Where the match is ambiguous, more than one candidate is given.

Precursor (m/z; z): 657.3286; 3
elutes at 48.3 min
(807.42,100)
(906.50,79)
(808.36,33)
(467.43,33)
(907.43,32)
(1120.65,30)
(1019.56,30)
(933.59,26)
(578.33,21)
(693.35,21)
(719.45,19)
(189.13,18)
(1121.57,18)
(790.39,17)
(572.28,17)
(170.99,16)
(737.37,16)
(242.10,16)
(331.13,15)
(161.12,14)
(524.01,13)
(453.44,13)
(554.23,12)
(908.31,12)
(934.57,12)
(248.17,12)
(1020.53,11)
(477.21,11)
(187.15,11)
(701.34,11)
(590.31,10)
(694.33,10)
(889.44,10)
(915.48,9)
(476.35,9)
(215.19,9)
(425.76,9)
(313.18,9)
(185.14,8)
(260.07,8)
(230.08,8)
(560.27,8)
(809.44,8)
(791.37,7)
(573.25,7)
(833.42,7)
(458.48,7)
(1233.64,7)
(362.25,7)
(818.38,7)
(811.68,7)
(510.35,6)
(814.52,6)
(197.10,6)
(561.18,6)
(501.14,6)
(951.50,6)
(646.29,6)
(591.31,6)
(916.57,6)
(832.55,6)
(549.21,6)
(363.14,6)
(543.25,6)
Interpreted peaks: y7 at 807.42 | y8 at 906.50 | y7 iso1 at 808.36 | b10-H2O(2+) at 467.43 | y8 iso1 at 907.43 | y10 at 1120.65 | y9 at 1019.56 | y5 at 578.33 | y6 at 693.35 | b8-H2O at 719.45 | b2 at 189.13 | y10 iso1 at 1121.57 | y7-NH3 at 790.39 | b7-H2O at 572.28 | b8 at 737.37 | b3-H2O at 242.10 | b4 at 331.13 | a2 at 161.12 | b11-H2O(2+) at 524.01 | y2 at 248.17 | y9 iso1 at 1020.53 | y4 at 477.21 | b7 at 590.31 | y6 iso1 at 694.33 | y8-NH3 at 889.44 | b10(2+) at 476.35 | b9(2+) at 425.76 | b4-H2O at 313.18 | b3 at 260.07 | y5-H2O at 560.27 | y7-NH3 iso1 at 791.37 | b7-H2O iso1 at 573.25 | y11 at 1233.64 | y9(2+) at 510.35 | b10 at 951.50 | b9-H2O at 832.55
Sequences that fit:
1. TSAASTAFLTLVNDTNDTK	very strong
Precursor error: -0.0 ppm | Bond coverage: 13 of 18 | Source protein: cellulase (Ccel_1551, B8I277) | Position in protein: 429-447 | Stretches of unproven order: T1-S2, S5-A7, N16-D17, T18-K19

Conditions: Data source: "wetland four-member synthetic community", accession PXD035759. Conditions of this sample: organism: Ruminiclostridium cellulolyticum + Desulfovibrio vulgaris + Methanospirillum hungatei + Methanosaeta concilii; strain: H10 + Hildenborough + JF-1 + GP6; material: cells (quad-culture cell pellet); medium: modified VM medium with 10 g/L cellulose. Cleaved with trypsin. MS2 spectra: HCD, acquired on LTQ Orbitrap Elite. Fragment tolerance: 0.5 m/z.